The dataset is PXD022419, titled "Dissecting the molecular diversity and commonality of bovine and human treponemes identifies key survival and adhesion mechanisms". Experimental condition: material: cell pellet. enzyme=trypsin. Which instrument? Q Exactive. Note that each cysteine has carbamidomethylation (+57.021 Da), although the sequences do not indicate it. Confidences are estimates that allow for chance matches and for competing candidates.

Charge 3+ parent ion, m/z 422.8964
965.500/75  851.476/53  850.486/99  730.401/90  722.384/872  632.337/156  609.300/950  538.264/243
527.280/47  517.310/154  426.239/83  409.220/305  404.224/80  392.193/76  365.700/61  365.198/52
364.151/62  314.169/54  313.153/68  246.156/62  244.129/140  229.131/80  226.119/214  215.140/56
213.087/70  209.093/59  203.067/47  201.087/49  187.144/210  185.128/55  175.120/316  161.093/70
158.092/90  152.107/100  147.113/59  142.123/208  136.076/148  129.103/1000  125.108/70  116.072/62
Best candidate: LTSDKLAEYAR (0.99)
Modifications: none
Calculated monoisotopic mass: 1265.6616 Da
Precursor mass error: +4.6 ppm
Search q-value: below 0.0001
Observed mass: 1265.667 Da
Stretches of unproven order: L1-T2
Identified fragments:
- 175.12: y1
- 246.16: y2
- 409.22: y3
- 538.26: y4
- 609.30: y5
- 722.38: y6
- 850.49: y7
- 965.50: y8
- 215.14: b2
- 158.09: y1-NH3
- 229.13: y2-NH3
- 392.19: y3-NH3
- 527.28: b5-H2O
- 187.14: a2
- 185.13: int LA
- 201.09: int AE
- 203.07: int SD
- 244.13: int DK
- 314.17: int LAE
- 364.15: int AEY
- 136.08: Imm-Y